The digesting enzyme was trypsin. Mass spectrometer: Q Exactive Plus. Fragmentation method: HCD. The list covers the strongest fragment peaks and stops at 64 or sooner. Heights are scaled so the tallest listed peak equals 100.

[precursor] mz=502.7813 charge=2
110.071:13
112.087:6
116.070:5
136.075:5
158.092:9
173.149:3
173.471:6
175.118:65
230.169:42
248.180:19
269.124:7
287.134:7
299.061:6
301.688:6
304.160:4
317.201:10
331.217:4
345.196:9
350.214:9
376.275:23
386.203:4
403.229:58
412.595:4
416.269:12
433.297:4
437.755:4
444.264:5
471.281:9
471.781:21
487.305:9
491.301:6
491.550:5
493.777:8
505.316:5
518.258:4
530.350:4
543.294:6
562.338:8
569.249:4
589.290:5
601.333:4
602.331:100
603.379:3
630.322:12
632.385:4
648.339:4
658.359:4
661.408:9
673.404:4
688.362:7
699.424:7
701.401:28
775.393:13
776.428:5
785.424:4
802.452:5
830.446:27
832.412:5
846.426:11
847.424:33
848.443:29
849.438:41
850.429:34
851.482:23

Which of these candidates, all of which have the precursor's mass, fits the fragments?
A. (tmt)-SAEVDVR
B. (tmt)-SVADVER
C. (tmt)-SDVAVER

The peptide is (tmt)-SVADVER (B). A count of matched b and y ions gives 4 for A, 12 for B and 8 for C.

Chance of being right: 99%
Peaks accounted for: {"R-NH3 immonium": 112.09, "y1-NH3": 158.09, "y1": 175.12, "cleaved tag": 230.17, "y2-NH3": 287.13, "y2": 304.16, "b1": 317.20, "y3-NH3": 386.20, "y3": 403.23, "b2": 416.27, "b3": 487.31, "parent-H2O^2": 493.78, "y4": 518.26, "y5": 589.29, "b4": 602.33, "a5": 673.40, "y6": 688.36, "b5": 701.40, "a6": 802.45, "b6": 830.45}